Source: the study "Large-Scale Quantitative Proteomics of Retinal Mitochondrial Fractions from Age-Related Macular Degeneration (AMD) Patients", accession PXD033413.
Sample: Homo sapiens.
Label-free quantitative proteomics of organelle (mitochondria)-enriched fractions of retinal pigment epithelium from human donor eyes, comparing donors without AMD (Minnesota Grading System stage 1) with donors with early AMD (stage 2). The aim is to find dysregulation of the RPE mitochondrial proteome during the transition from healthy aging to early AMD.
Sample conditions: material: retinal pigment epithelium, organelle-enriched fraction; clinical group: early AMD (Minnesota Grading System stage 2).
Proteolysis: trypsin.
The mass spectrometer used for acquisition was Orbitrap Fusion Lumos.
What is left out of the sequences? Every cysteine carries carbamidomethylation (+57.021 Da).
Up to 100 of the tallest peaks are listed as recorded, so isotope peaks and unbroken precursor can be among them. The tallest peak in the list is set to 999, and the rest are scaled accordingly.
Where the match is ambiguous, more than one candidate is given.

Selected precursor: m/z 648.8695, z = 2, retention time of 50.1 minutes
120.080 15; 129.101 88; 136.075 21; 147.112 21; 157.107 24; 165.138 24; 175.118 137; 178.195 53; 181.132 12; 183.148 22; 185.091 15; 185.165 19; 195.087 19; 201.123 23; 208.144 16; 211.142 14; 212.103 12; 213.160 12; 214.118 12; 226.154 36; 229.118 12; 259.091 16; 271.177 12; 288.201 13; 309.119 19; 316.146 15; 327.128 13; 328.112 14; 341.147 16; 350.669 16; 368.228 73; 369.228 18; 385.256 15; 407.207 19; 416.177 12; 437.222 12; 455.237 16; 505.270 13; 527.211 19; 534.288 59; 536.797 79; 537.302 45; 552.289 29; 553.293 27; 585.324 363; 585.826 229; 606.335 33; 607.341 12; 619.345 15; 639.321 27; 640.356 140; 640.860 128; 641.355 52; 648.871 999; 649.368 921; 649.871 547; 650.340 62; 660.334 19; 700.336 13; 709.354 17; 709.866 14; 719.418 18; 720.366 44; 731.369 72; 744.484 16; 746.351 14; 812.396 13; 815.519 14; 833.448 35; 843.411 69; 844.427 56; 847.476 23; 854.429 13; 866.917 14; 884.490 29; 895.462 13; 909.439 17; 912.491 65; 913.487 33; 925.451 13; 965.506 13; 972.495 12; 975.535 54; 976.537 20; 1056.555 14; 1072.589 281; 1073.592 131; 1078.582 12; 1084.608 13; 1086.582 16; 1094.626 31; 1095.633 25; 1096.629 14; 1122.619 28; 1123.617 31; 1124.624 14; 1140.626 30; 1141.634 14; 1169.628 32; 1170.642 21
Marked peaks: {"175.118": "y1+ +R", "288.201": "y2+ +I", "385.256": "y3+ +P", "744.484": "y6+ +FIV", "815.519": "y7+ +A", "1140.626": "y10+ +GMH", "700.336": "b6+", "350.669": "b6++", "407.207": "b7++ +I", "912.491": "b8+ +V", "505.270": "b9++ +P", "1122.619": "b10+ +I", "157.107": "y1-H2O+", "271.177": "y2-NH3+", "368.228": "y3-NH3+", "1123.617": "y10-NH3+", "895.462": "b8-NH3+", "884.490": "a8+", "1094.626": "a10+", "640.356": "p-NH3++", "648.871": "p++", "120.080": "imm F", "369.228": "y3-NH3+ isotope", "640.860": "p-NH3++ isotope", "649.368": "p++ isotope", "649.871": "p++ 2nd isotope", "913.487": "b8+ isotope", "1095.633": "a10+ isotope", "1096.629": "a10+ 2nd isotope", "1124.624": "y10-NH3+ isotope", "1141.634": "y10+ isotope"}
Call: RGMHAFIVPIR
ID confidence: 0.99
Chemical formula: C59H97N19O12S
Calculated mass: 1295.7285 Da
Bond coverage: 8 of 10
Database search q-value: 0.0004
From protein: Peroxisomal acyl-coenzyme A oxidase 2 (ACOX2, Q99424)
Position in protein: 215-225
Protein's organism: Homo sapiens
Order taken from the database: G2-H4